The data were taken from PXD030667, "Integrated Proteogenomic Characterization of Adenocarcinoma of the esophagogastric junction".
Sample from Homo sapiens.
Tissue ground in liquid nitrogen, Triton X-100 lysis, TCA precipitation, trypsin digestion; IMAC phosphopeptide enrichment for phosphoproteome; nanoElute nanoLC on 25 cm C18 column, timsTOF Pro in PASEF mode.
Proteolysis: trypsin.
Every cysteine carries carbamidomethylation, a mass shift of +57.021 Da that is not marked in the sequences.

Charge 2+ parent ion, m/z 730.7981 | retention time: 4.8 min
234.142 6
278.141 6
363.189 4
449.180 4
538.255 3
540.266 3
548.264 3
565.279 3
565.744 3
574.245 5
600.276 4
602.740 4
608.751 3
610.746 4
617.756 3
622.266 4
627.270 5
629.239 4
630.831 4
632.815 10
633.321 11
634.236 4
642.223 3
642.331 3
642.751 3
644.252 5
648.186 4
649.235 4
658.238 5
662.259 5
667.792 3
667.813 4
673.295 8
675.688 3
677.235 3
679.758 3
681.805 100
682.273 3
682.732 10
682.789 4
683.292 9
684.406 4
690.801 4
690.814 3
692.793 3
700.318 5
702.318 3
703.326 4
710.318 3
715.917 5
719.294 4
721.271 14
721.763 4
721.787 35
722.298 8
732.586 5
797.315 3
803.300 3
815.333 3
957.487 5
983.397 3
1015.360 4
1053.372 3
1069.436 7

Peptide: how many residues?
12 residues long.

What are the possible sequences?
1. HRNS(+79.97)ADYSSESK (prob. 0.98)

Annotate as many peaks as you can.
234.142 -> y2; 363.189 -> y3; 548.264 -> b5-H3PO4; 608.751 -> b11-H3PO4++; 649.235 -> b11-NH3++; 662.259 -> y11++; 681.805 -> parent-H3PO4++; 683.292 -> y6-NH3; 700.318 -> y6; 721.787 -> parent-H2O++; 797.315 -> y7-H2O; 815.333 -> y7; 1053.372 -> y9; 1069.436 -> y10-H3PO4

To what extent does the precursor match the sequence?
The m/z should be 730.7937 in theory, so the error is +6.0 ppm.

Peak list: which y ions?
y2, y3, y6, y7, y9 and y11.